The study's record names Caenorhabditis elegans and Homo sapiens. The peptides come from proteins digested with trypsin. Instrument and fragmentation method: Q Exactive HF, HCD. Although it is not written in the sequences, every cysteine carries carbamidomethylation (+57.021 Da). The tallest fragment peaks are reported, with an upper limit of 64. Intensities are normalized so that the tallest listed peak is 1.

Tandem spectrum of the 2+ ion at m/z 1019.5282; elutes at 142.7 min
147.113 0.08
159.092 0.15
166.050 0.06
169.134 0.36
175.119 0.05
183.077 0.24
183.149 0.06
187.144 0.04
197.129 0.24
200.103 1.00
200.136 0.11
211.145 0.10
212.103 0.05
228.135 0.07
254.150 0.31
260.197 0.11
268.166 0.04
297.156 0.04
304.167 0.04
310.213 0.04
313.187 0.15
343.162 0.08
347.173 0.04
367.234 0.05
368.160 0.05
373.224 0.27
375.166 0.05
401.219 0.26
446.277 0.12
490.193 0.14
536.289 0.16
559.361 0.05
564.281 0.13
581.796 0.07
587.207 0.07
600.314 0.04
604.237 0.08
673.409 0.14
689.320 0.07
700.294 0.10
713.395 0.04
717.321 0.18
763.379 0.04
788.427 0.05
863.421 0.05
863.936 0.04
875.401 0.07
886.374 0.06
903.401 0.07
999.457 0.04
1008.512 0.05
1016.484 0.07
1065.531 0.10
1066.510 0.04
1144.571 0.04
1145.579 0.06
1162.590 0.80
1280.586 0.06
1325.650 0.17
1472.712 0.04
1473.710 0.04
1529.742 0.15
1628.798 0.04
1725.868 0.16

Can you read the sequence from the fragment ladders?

The precursor is at m/z 1019.5282, its charge is 2+, and its neutral mass is 2037.042 Da.

The y ladder begins at 19.018 (water plus a proton) and is read from the C-terminus:
y1 147.113: +128.095 = K
y2 260.197: +113.084 = L/I
y3 446.277: +186.080 = W
y4 559.361: +113.084 = L/I
y5 673.409: +114.048 = N
y6 788.427: +115.018 = D
y8 1008.512: +220.085 = a gap consistent with G + Y
y9 1065.531: +57.019 = G
y10 1162.590: +97.059 = P
y11 1325.650: +163.060 = Y
y12 1472.712: +147.062 = F
y13 1529.742: +57.030 = G
y14 1628.798: +99.056 = V
y15 1725.868: +97.070 = P
From: last y ion; to: whole peptide (MH+); difference: 312.18 = an unassigned stretch

b series (read from the N-terminus; start 1.007, a proton):
b2 200.103: +199.096 = a gap consistent with A + Q
b3 313.187: +113.084 = L/I
b? 713.395: +400.208 = an unassigned stretch

Combined: <gap 199.096>LPVGFYPG<gap 220.085>DNLWLK. These steps give only the mass of each gap. Leu and Ile weigh the same, so both are written L.

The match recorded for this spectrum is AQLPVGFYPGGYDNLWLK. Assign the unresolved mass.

AQ weighs 199.096, for the gap of 199.096.
GY weighs 220.085, for the gap of 220.085.
The peptide's calculated mass is 2037.036 Da.

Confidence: confident, 99%
What each peak is:
147.113 y1
159.092 imm(W)
169.134 internal PV-CO
183.077 b2-NH3
183.149 internal LP-CO
197.129 internal PV
200.103 b2
211.145 internal LP
212.103 internal PGG
228.135 internal NL
254.150 internal PVG
260.197 y2
304.167 internal VGF
310.213 internal LPV
313.187 b3
343.162 internal DNL
367.234 internal LPVG
368.160 internal GFY
375.166 internal YPGG
401.219 internal PVGF
446.277 y3
490.193 internal PGGYD
559.361 y4
564.281 internal PVGFY
581.796 y10++
604.237 internal PGGYDN
673.409 y5
713.395 b7
788.427 y6
1008.512 y8
1065.531 y9
1144.571 y10-H2O
1145.579 y10-NH3
1162.590 y10
1325.650 y11
1472.712 y12
1473.710 y12 M+1
1529.742 y13
1628.798 y14
1725.868 y15